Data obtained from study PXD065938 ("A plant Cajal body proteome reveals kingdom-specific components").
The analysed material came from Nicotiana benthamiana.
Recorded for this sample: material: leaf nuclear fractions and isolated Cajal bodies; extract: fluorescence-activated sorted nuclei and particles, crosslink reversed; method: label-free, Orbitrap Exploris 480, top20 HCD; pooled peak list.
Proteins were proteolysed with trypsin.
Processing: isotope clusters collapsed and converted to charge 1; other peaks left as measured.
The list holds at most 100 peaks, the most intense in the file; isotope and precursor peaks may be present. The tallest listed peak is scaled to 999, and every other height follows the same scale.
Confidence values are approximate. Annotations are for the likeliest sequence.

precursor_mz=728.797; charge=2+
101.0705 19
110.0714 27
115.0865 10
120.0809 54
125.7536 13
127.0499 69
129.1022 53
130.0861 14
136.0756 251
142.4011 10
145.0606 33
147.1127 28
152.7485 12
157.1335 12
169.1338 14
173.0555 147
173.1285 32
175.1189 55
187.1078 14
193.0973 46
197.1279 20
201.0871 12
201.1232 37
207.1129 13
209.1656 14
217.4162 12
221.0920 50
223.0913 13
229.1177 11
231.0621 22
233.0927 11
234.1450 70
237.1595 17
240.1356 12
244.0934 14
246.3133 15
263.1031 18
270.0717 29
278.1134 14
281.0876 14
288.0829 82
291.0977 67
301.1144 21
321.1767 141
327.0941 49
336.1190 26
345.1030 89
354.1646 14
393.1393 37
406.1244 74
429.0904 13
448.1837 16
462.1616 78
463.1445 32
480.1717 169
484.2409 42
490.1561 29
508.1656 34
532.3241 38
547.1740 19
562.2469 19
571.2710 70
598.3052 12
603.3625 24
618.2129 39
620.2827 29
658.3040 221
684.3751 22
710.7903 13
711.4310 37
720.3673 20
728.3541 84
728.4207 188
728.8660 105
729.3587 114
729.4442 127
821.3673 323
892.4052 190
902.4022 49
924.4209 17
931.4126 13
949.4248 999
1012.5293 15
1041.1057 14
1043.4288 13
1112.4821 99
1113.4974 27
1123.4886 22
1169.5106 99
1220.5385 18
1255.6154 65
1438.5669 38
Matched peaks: y1 (147.1127); y2 (234.1450); y3 (321.1767); y4 (484.2409); y5 (571.2710); y6 (658.3040); y7 (821.3673); y8 (892.4052); y9 (949.4248); y10 (1112.4821); y11 (1169.5106); b2 (173.0555); b3 (288.0829); b4 (345.1030); b5 (508.1656); y1-H2O (129.1022); y1-NH3 (130.0861); y9-H2O (931.4126); b3-H2O (270.0717); b4-H2O (327.0941); b5-H2O (490.1561); b6-H2O (547.1740); b7-H2O (618.2129); a2 (145.0606); a5 (480.1717); int(GY-CO) (193.0973); int(GY) (221.0920); int(DD) (231.0621); int(GYG) (278.1134); int(DGY) (336.1190); int(DGYG) (393.1393); immonium Y (136.0756)
Leading candidate: GDDGYGAYSSYSSK
Confidence in the match: 99%
PTMs: none; Molecular formula: C62H85N15O26; Calculated monoisotopic mass: 1455.5790 Da; Share of listed intensity explained: 64%; Cleavages seen: 12 of 13; Order not fixed by the main ion series: G1-D2